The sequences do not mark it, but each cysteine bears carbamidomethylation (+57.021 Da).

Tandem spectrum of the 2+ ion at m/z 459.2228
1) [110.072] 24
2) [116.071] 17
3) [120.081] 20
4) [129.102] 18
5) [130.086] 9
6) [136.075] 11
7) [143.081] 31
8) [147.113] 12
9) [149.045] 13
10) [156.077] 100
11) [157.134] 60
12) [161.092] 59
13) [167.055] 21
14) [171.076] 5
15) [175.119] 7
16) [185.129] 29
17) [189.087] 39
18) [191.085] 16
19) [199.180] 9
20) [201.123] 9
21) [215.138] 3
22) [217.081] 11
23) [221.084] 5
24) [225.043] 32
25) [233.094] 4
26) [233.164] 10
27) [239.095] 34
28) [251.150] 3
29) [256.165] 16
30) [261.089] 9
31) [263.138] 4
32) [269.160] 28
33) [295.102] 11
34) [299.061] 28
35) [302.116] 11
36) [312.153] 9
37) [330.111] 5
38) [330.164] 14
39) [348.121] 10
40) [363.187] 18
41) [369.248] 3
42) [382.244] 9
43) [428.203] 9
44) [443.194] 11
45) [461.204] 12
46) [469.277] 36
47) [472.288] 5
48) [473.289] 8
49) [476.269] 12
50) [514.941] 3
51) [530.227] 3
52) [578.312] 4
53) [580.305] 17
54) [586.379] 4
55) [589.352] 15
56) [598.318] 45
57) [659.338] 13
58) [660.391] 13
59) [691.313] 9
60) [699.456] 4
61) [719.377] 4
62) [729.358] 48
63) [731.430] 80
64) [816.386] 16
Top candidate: TSMESLIH
P(correct): 99%
PTMs: none
Chemical formula: C38H64N10O14S
Monoisotopic mass: 916.4324 Da
Mass error: -1.5 ppm
Matched intensity: 42%
Source protein: NADH dehydrogenase [ubiquinone] iron-sulfur protein 2, mitochondrial (NDUFS2, O75306)
Location: 373-380
Order not shown by the fragments: none
Ions assigned: immonium H = 110.072; y1 = 156.077; a2 = 161.092; b2-H2O = 171.076; b2 = 189.087; y2-H2O = 251.150; y2 = 269.160; b3-H2O = 302.116; int ESL-H2O = 312.153; int SME-H2O = 330.111; int ESL = 330.164; int SME = 348.121; y3 = 382.244; int MESL = 461.204; y4 = 469.277; y5-H2O = 580.305; y5 = 598.318; y6 = 729.358; y7 = 816.386

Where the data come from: The sample is from Homo sapiens. Ion dissociation was performed by HCD.